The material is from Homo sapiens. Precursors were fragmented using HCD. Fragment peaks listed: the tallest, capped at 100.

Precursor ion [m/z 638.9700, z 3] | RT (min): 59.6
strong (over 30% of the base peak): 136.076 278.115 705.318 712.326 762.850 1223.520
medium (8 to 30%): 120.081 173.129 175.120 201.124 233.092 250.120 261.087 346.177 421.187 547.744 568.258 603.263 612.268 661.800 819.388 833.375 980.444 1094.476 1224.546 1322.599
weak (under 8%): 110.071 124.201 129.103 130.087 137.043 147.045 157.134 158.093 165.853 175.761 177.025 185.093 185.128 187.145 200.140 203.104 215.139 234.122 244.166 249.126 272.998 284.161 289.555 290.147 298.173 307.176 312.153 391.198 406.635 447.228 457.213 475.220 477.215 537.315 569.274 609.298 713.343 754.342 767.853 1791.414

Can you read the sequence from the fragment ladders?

The precursor appears at m/z 638.9700 with charge 3+; its neutral mass is 1913.888 Da.

Reading from the C-terminal end, the y series starts at water plus a proton (19.018):
y1 175.120: +156.102 = R
y2 290.147: +115.027 = D
y3 421.187: +131.040 = M
y4 568.258: +147.071 = F
y5 705.318: +137.060 = H
y6 833.375: +128.057 = Q
y7 980.444: +147.069 = F
y8 1094.476: +114.032 = N
y9 1223.520: +129.044 = E
y10 1322.599: +99.079 = V
MH+ minus the last y ion: 592.30 = residues left unassigned

b series | from N-terminus | start H+ (1.007):
b2 278.115: +277.108 = possibly N + Y
b3 391.198: +113.083 = L/I

From b 391.198, y 1322.599 and the neutral mass: 202.11 = a mass that would fit T + T

Sequence with mass gaps: {277.108}L{202.11}VENFQHFMDR. L is written for L/I.

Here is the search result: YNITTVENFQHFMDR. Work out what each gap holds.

- YN: calculated 277.106, observed 277.108
- TT: calculated 202.095, observed 202.11
Peptide mass: 1913.873 Da (calculated).

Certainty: firm
Annotation: y(1) at 175.120 | y(2) at 290.147 | y(3) at 421.187 | y(4) at 568.258 | y(5) at 705.318 | y(6) at 833.375 | y(7) at 980.444 | y(8) at 1094.476 | y(8)++ at 547.744 | y(9) at 1223.520 | y(9)++ at 612.268 | y(10) at 1322.599 | y(10)++ at 661.800 | y(11)++ at 712.326 | y(12)++ at 762.850 | y(13)++ at 819.388 | b(2) at 278.115 | b(3) at 391.198 | y(1)-NH3 at 158.093 | y(9)-H2O++ at 603.263 | y(12)-NH3++ at 754.342 | b(2)-NH3 at 261.087 | b(4)-NH3 at 475.220 | a(2) at 250.120 | int. TV-CO at 173.129 | int. TT-H2O at 185.093 | int. IT-CO at 187.145 | int. TV at 201.124 | int. TT at 203.104 | int. IT at 215.139 | immonium H at 110.071 | immonium F at 120.081 | immonium Y at 136.076